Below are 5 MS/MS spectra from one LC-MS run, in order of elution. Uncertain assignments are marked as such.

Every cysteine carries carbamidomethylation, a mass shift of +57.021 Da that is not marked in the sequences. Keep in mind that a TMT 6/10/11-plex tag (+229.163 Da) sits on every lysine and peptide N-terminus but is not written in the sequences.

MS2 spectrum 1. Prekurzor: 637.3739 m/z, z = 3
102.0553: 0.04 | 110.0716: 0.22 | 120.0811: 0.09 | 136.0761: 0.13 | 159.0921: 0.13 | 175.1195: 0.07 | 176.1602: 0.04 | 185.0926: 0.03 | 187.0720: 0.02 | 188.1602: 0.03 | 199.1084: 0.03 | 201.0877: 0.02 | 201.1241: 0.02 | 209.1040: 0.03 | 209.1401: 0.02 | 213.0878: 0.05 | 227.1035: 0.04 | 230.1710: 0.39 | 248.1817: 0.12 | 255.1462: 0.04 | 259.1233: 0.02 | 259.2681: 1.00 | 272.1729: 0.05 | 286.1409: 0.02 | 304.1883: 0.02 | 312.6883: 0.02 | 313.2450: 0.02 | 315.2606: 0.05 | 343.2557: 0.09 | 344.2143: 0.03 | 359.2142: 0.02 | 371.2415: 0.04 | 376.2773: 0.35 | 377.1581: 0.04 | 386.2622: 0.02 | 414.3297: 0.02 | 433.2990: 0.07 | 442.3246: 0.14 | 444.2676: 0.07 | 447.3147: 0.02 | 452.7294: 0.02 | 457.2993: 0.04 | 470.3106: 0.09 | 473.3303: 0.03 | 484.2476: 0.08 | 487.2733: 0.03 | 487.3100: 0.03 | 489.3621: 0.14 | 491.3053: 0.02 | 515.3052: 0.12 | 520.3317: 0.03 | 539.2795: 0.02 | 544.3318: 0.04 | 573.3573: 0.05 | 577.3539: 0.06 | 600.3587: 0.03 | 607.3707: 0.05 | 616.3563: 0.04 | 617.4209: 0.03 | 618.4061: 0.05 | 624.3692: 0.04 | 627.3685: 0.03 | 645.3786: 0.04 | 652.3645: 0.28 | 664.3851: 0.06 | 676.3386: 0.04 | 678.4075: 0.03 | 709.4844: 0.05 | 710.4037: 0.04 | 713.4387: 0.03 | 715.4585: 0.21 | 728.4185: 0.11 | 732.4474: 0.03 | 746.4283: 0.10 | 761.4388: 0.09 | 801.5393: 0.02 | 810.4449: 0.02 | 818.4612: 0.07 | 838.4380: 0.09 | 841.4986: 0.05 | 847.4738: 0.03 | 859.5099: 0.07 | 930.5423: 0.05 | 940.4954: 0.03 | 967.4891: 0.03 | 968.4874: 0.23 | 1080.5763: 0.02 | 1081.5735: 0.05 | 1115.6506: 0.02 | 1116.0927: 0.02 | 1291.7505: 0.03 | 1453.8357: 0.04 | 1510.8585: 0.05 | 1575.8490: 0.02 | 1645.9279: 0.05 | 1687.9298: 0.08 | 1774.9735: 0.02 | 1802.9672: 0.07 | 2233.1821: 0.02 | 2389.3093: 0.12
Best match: VDAHWELIPEIK as its M+2 isotope
Confidence: 99%
Peak assignments:
ion	m/z
whole tag	230.1710
y1	376.2773
b4	652.3645
b6 isotope	968.4874
Imm-H	110.0716
y4	715.4585
y2	489.3621
Imm-W	159.0921
b3	515.3052
b5	838.4380
b6++	484.2476
b2	444.2676
b7 isotope	1081.5735
y3	618.4061
a4	624.3692
Imm-E	102.0553
b6	967.4891
a3	487.3100
a5	810.4449
b7	1080.5763

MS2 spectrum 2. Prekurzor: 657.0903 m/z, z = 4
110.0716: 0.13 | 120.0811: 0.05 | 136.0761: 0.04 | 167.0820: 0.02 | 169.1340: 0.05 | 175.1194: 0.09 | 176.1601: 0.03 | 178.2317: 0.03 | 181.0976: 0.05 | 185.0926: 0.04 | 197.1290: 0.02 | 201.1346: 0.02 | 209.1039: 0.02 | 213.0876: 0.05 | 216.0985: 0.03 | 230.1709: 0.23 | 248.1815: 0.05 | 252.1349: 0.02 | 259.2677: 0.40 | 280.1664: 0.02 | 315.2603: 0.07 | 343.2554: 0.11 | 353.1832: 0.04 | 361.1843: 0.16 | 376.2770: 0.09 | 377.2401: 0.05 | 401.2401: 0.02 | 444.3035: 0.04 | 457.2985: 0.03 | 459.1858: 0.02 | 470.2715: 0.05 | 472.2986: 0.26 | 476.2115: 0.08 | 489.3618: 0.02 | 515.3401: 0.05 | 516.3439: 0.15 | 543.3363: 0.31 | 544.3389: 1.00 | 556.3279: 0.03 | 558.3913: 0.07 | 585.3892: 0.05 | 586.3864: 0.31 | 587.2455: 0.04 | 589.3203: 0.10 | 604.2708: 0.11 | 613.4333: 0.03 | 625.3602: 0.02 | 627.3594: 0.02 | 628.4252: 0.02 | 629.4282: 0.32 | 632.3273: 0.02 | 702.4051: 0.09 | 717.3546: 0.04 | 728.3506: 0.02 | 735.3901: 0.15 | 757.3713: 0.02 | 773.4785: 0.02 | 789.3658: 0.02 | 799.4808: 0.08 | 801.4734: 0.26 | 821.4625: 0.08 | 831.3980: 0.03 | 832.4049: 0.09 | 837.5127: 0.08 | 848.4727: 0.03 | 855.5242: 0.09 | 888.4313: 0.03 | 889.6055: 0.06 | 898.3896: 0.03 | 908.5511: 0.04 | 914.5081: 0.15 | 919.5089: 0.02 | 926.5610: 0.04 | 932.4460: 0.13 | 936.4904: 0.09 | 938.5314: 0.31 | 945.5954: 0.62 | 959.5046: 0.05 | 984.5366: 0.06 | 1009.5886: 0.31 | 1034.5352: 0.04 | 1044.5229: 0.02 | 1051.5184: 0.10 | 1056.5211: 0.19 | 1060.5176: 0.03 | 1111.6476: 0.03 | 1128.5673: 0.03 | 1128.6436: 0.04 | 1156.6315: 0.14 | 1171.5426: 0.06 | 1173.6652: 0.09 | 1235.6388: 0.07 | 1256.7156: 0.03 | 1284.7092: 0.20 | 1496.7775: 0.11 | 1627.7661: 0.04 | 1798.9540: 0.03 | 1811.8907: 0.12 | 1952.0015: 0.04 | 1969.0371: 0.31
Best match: FPDLVHAFQPDPVTNIQDGER as its M+1 isotope
Confidence: 99%
Peak assignments:
ion	m/z
b6	938.5314
b5	801.4734
whole tag	230.1709
b9	1284.7092
y3	361.1843
b8	1156.6315
Imm-H	110.0716
y8	932.4460
y5	604.2708
b11	1496.7775
b3	589.3203
y1	175.1194
b4	702.4051
y7 isotope	832.4049
y4	476.2115
Imm-F	120.0811
b1	377.2401
y3++	181.0976
y5-NH3	587.2455
a8	1128.6436
y6	717.3546
y7	831.3980
y10	1128.5673
a5	773.4785
y4-NH3	459.1858

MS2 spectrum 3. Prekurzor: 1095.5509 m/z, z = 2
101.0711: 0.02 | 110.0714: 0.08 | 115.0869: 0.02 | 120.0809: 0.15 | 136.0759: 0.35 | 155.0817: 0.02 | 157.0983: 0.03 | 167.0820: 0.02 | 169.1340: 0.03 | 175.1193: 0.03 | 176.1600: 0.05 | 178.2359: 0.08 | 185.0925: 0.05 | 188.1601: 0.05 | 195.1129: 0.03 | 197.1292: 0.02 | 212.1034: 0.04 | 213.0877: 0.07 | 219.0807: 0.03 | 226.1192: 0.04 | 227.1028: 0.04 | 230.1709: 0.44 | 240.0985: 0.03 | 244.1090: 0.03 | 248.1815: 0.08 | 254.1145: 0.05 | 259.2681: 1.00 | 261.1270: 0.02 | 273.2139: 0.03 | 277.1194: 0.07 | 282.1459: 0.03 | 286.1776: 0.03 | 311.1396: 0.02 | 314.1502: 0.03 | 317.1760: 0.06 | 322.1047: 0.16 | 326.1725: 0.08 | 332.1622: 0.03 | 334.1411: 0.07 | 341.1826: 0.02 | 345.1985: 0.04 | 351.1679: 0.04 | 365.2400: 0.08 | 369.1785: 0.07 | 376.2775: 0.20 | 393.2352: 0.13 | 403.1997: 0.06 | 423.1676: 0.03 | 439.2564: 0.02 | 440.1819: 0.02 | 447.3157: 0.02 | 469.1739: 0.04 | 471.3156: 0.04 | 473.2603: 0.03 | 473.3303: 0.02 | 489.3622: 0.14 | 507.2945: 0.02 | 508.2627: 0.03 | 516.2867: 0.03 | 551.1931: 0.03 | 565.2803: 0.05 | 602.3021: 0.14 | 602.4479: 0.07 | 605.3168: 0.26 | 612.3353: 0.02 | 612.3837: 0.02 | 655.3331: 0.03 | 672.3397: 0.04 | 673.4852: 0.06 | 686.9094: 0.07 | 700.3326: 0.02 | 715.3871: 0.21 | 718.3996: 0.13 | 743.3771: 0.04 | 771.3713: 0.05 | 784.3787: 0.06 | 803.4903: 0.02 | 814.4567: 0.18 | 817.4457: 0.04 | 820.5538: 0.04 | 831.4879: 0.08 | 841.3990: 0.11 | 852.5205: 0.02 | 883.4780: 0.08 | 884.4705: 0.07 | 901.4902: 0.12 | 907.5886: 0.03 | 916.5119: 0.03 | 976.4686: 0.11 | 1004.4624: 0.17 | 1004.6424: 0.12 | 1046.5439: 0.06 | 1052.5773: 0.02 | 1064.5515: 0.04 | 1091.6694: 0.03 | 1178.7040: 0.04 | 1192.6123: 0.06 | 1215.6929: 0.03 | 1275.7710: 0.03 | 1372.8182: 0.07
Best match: NEELVSYQQLM[+15.9949]AGWIY as its M+1 isotope
Confidence: 45%
Other contenders: NEELVSYQQLMAGW[+15.9949]IY as its M+1 isotope, 10%
Too few site-determining ions to place the modification firmly.
Peak assignments, taking the likeliest candidate:
ion	m/z
whole tag	230.1709
Imm-Y	136.0759
b4	715.3871
b5	814.4567
b3	602.3021
b6	901.4902
b6-H2O	883.4780
b6-NH3	884.4705
b7-H2O	1046.5439
b8	1192.6123
b7	1064.5515
b2	473.2603
Imm-Q	101.0711

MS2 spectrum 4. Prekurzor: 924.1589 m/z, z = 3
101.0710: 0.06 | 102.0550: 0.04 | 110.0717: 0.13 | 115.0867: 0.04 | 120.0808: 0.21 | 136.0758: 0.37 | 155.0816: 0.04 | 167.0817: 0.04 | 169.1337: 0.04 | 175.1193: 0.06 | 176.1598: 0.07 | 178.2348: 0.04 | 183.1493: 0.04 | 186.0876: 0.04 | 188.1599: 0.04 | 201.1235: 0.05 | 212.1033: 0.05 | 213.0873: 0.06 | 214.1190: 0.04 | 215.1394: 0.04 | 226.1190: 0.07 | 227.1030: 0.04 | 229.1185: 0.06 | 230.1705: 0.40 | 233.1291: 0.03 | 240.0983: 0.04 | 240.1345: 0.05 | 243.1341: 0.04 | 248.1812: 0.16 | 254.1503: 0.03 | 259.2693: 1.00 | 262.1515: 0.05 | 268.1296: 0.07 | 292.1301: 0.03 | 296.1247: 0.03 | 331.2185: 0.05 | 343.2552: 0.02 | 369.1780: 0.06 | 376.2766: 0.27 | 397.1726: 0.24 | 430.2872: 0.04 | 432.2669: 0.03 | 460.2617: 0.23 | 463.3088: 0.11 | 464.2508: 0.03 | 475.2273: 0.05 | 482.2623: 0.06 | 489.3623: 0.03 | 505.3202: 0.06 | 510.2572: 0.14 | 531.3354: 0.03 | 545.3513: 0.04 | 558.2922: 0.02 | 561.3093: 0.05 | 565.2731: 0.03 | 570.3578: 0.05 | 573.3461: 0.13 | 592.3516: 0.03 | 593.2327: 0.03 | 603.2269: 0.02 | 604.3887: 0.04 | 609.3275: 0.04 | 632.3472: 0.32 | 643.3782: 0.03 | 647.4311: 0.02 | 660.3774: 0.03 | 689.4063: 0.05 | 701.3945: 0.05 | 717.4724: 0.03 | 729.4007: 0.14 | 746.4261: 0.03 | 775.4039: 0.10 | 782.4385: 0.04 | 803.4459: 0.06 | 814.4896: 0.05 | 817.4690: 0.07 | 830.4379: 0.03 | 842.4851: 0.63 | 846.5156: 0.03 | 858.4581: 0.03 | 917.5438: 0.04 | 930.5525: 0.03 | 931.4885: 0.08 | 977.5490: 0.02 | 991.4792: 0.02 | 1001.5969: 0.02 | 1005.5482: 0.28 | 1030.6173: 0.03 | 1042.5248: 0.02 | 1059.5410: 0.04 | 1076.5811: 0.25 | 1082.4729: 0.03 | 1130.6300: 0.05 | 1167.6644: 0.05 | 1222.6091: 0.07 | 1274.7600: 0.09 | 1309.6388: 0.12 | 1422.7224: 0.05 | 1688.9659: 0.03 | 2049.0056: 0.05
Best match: TETAPLYALSAISYQTELLRGDQ as its M+1 isotope
Confidence: 99%
Peak assignments:
ion	m/z
b6	842.4851
whole tag	230.1705
Imm-Y	136.0758
b4	632.3472
b7	1005.5482
b8	1076.5811
b2	460.2617
b5	729.4007
y11	1309.6388
y8	931.4885
y10	1222.6091
Imm-Q	101.0710
a6	814.4896
y6	701.3945
y4	475.2273
b1	331.2185
b3	561.3093
y12	1422.7224
y9	1059.5410
Imm-E	102.0550
a2	432.2669
y7	830.4379
a7	977.5490
y9-NH3	1042.5248

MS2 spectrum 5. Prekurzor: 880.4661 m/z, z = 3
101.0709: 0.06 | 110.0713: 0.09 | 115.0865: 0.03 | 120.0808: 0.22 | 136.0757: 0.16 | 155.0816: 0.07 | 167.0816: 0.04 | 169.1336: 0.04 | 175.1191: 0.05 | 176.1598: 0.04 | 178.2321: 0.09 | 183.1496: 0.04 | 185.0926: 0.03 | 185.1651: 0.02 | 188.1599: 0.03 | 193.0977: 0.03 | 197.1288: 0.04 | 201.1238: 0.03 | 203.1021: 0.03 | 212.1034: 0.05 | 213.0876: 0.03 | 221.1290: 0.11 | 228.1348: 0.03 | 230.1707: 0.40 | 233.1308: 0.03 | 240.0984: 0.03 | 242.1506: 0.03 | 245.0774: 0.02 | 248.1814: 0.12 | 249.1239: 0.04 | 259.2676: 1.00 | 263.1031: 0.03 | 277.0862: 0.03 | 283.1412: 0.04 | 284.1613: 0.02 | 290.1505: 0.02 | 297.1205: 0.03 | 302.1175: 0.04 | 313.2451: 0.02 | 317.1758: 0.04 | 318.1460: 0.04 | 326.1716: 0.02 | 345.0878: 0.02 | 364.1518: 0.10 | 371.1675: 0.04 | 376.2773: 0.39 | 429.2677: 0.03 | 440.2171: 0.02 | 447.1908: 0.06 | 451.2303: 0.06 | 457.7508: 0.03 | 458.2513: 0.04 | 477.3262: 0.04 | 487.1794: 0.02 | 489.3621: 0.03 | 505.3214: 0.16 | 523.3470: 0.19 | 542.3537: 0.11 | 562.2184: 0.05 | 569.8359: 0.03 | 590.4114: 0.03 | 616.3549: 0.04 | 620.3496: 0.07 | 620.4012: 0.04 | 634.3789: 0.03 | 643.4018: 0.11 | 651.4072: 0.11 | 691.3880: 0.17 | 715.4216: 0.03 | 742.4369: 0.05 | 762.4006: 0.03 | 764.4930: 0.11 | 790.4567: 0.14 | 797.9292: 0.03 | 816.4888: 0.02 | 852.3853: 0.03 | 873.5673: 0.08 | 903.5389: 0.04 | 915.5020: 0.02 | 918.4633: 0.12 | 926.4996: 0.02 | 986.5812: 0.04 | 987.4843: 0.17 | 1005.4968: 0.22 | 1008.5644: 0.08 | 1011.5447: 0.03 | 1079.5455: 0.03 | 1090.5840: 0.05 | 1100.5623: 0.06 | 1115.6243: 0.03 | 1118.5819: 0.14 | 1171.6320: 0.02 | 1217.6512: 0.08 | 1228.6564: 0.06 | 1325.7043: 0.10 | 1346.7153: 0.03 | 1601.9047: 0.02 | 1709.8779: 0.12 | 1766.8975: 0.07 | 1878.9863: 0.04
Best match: AAGLTCDSLVQLEM[+15.9949]IVADEK as its M+2 isotope
Confidence: 85%
Other contenders: AAGLTCDSLVQ[+0.9840]LEM[+15.9949]IVADEK as its M+1 isotope, 10%
The extra dalton could be deamidation or an isotope peak.
Peak assignments, taking the likeliest candidate:
ion	m/z
whole tag	230.1707
y1	376.2773
b8	1005.4968
b8-H2O	987.4843
y4	691.3880
y2	505.3214
b9	1118.5819
y5	790.4567
b7	918.4633
b5	643.4018
b4	542.3537
b10	1217.6512
y3	620.3496
Imm-Q	101.0709
b9-H2O	1100.5623
a9	1090.5840
y6	903.5389
y7-CH4SO	986.5812
y8-CH4SO	1115.6243
internal AGL	242.1506
b3	429.2677

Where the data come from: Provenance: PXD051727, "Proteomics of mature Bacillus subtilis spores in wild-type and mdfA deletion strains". The origin of the sample is Bacillus subtilis PY79. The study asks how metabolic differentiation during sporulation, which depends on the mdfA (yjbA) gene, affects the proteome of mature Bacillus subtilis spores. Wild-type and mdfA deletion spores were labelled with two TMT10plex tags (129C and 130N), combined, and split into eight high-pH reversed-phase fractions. Protein digestion was performed with trypsin. The data come from Orbitrap Fusion.